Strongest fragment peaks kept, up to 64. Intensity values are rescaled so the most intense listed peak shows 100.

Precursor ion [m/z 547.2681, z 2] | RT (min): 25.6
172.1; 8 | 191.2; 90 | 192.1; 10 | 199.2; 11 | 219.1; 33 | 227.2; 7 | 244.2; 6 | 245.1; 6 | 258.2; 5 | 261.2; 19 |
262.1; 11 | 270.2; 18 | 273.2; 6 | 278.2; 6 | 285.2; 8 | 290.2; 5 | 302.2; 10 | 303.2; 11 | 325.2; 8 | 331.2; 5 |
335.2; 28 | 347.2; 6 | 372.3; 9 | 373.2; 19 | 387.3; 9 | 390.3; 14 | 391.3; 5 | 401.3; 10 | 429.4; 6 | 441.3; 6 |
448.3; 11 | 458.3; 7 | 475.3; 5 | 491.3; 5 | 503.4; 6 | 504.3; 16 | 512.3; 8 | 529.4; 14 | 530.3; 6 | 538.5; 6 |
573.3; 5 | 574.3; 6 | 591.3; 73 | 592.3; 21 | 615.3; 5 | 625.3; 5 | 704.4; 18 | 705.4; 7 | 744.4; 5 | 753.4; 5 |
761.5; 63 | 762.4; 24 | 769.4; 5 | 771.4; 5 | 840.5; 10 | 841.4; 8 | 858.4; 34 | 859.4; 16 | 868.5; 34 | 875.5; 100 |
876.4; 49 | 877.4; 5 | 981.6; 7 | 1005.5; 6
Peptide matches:
- AFNGLSNENK, probability 99%
Modifications: none | Molecular formula: C46H72N14O17 | Precursor error: +1.5 ppm | Share of listed intensity explained: 64% | Measured neutral mass: 1092.522 Da
Identified fragments: y8 (875.5), a2 (191.2), y5 (591.3), y7 (761.5), y8+i (876.4), y8-NH3 (858.4), b2 (219.1), y7+i (762.4), y5+i (592.3), y2 (261.2), b4-NH3 or y3-NH3 (373.2), y6 or b7 (704.4), y8-NH3+i (859.4), y4 (504.3), y3 or b4 (390.3), b4-H2O or y3-H2O (372.3), y2-NH3 (244.2), y5-NH3 (574.3), b5 (503.4), y9-NH3 (1005.5), a5 (475.3), y7-NH3 (744.4)

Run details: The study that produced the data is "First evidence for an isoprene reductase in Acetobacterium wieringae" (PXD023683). Experimental condition: organism: enrichment culture (Acetobacterium wieringae and Comamonas sp.); material: cells; medium: H2/bicarbonate minimal medium; treatment: no isoprene; time: 10 days. Proteins were cut into peptides with trypsin. Peptides were fragmented with HCD and the spectra were recorded on Orbitrap Fusion Lumos. Expect fragment mass errors of up to 0.5 m/z.